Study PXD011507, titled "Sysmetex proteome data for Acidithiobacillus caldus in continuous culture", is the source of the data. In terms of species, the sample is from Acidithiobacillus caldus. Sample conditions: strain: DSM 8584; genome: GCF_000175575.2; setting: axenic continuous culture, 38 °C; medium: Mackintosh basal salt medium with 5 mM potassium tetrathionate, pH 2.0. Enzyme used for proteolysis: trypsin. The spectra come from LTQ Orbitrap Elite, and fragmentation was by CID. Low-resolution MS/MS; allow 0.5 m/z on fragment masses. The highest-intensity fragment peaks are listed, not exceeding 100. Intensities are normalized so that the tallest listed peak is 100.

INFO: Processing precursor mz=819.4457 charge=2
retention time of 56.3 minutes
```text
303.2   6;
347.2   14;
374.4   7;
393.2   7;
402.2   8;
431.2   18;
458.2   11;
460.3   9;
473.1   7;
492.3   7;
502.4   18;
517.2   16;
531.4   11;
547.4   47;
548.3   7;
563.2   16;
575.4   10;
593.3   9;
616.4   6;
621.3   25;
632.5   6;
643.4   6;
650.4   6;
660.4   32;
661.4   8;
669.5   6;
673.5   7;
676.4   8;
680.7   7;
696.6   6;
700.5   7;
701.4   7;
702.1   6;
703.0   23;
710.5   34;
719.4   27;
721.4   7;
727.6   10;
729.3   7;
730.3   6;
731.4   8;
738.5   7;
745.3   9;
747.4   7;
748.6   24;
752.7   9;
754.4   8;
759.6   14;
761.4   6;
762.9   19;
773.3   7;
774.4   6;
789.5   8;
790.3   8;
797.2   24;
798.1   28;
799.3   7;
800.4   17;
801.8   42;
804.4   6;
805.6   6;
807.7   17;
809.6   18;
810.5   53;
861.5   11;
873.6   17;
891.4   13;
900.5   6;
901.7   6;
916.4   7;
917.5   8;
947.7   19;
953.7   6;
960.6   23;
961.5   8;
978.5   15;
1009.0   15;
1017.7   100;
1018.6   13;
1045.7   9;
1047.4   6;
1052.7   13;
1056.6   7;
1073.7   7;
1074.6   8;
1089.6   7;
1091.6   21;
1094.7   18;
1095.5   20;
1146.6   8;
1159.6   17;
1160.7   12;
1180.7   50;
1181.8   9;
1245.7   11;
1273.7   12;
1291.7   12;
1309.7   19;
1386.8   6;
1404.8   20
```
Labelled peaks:
347.2,y3 +ISK
460.3,y4 +I
547.4,y5 +S
660.4,y6 +I
759.6,y7 +V
873.6,y8 +N
960.6,y9 +S
1017.7,y10 +G
1180.7,y11 +Y
1309.7,y12 +E
719.4,y13(2+) +Q
762.9,y14(2+) +S
458.2,b4
621.3,b5 +Y
978.5,b9
1091.6,b10 +I
1291.7,b12 +SI
1404.8,b13 +I
643.4,y6-NH3
710.5,y13-H2O(2+)
747.4,b7-H2O
861.5,b8-H2O
1073.7,b10-H2O
1074.6,b10-NH3
1273.7,b12-H2O
1386.8,b13-H2O
593.3,a5
650.4,a6
810.5,precursor-H2O(2+)
548.3,y5 M+1
1018.6,y10 M+1
1181.8,y11 M+1
Possible sequences:
#1 LSQEYGSNVISIISK (prob. 0.99)
Modifications: none; Elemental formula: C72H120N18O25; Monoisotopic mass: 1636.8672 Da; Explained intensity: 47%; Bond coverage: 13 of 14; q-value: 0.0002; Order not shown by the fragments: S14-K15